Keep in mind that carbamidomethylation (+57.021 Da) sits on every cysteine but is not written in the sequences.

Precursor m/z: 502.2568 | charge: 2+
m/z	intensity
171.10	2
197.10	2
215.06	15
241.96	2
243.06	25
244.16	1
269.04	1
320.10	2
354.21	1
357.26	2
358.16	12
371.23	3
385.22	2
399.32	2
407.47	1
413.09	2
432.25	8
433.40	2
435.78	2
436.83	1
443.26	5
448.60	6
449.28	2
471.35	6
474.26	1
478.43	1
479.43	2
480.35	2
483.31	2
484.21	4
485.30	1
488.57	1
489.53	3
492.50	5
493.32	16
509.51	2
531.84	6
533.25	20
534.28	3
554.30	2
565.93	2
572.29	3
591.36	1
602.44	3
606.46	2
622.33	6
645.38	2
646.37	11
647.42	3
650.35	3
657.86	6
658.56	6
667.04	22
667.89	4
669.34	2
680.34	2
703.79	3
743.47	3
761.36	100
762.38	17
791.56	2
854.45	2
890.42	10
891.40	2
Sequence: IEDLTYLH
Confidence: high
Mods: none
Monoisotopic mass: 1002.5022 Da
Mass error: -3.2 ppm
Intensity explained: 66%
Source protein: UPF0435 protein YfkK (yfkK, O35019)
Residues: 38-45
Neutral mass: 1002.499 Da
Termini: one end was not made by the enzyme
Residues whose order the peaks leave open: Y6-H8
Identified fragments: y3 = 432.25; y4 = 533.25; y5 = 646.37; y6 = 761.36; y7 = 890.42; b2 = 243.06; b3 = 358.16; b4 = 471.35; b5 = 572.29; y6-H2O = 743.47; a2 = 215.06; a4 = 443.26; precursor-H2O++ = 493.32; y3 isotope = 433.40; y4 isotope = 534.28; y5 isotope = 647.42; y6 isotope = 762.38; y7 isotope = 891.40

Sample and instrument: This sample is of Bacillus subtilis subsp. subtilis str. 168 origin. Recorded for this sample: strain: 168 trp+; material: cells (intracellular proteins); extract: Lys-C digest; method: LTQ Orbitrap Elite, CID. Ions fragmented via CID. MS2 resolution: low (0.5 m/z tolerance).